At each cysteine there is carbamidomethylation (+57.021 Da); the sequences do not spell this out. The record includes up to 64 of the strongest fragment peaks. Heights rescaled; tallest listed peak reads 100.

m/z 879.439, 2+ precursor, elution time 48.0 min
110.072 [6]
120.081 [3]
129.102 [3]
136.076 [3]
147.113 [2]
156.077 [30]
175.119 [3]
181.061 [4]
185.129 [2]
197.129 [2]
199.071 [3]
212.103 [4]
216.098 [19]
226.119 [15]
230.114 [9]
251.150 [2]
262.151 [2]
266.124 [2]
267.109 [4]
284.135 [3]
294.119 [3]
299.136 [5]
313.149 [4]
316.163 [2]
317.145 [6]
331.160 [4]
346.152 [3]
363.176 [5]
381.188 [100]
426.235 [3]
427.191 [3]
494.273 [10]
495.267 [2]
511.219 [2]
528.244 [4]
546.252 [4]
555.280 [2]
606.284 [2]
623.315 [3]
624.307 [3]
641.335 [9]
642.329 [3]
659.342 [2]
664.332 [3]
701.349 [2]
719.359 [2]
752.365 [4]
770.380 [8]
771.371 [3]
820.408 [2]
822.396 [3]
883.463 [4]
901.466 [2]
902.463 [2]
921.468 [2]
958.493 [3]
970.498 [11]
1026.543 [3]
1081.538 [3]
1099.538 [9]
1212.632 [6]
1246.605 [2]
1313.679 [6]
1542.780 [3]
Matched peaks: 381.188 [y3], 156.077 [y1], 216.098 [b2], 226.119 [internal PQ], 970.498 [y8], 494.273 [y4], 1099.538 [y9], 641.335 [y5], 230.114 [internal QT], 770.380 [y6], 110.072 [imm. H], 1313.679 [y11], 1212.632 [y10], 317.145 [b3], 363.176 [y3-H2O], 299.136 [b3-H2O], 546.252 [b5], 313.149 [internal TQT-H2O], 528.244 [b5-H2O], 752.365 [y6-H2O], 267.109 [y2-NH3], 331.160 [internal TQT], 212.103 [internal QT-H2O], 883.463 [y7], 199.071 [b2-NH3], 427.191 [b4-H2O], 284.135 [y2], 120.081 [imm. F], 1081.538 [y9-H2O], 1542.780 [y13], 659.342 [b6], 266.124 [y2-H2O], 1246.605 [b11-H2O]
Suggested sequence: SQTQTLESLEFIPQH
Confidence in the match: 99%
Could also be: none
Modifications: none | Calculated mass: 1756.8632 Da | Share of listed intensity explained: 79% | Bonds covered: 13 of 14

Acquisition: The sample originates from Homo sapiens. Spectra were acquired by HCD fragmentation.